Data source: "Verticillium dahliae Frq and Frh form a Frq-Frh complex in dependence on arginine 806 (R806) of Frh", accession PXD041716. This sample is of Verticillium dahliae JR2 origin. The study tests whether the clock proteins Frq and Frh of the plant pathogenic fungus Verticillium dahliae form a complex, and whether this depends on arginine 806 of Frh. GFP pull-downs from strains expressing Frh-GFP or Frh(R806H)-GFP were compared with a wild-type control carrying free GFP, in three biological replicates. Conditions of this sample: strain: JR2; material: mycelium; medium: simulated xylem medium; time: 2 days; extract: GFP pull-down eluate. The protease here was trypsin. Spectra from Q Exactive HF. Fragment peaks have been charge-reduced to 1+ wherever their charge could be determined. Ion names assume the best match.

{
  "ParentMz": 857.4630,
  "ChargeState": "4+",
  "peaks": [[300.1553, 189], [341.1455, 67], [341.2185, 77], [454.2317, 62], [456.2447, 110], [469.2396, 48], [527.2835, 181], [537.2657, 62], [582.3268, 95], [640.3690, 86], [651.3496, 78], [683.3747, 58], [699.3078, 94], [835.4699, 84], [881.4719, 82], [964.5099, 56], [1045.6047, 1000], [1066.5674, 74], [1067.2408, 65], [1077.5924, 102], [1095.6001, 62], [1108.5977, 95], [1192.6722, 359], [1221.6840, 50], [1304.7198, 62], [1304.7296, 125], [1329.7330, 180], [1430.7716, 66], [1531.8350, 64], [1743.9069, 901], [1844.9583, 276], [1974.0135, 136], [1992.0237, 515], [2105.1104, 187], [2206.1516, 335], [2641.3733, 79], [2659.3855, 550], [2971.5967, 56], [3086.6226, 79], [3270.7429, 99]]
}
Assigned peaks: 1045.6047 y9, 1743.9069 y15, 2659.3855 y24, 1992.0237 y17, 1192.6722 y10, 2206.1516 y19, 1844.9583 y16, 300.1553 int. AID, 2105.1104 y18, 527.2835 b5, 1329.7330 y11, 1974.0135 y17-H2O, 456.2447 b4, 3270.7429 y30, 1108.5977 b11, 699.3078 int. PDTTHF, 640.3690 b6, 835.4699 y7, 2641.3733 y24-H2O, 3086.6226 y28, 651.3496 y5, 341.2185 b3, 341.1455 int. PGDA, 1430.7716 y12, 1067.2408 y29(3+), 1531.8350 y13, 1304.7198 b13-H2O, 454.2317 int. PGDAI, 2971.5967 y27, 1221.6840 b12
Peptide: (+57.02)-VAIDALKPGDAITIFTPDTTHFPIALYAIER [80%]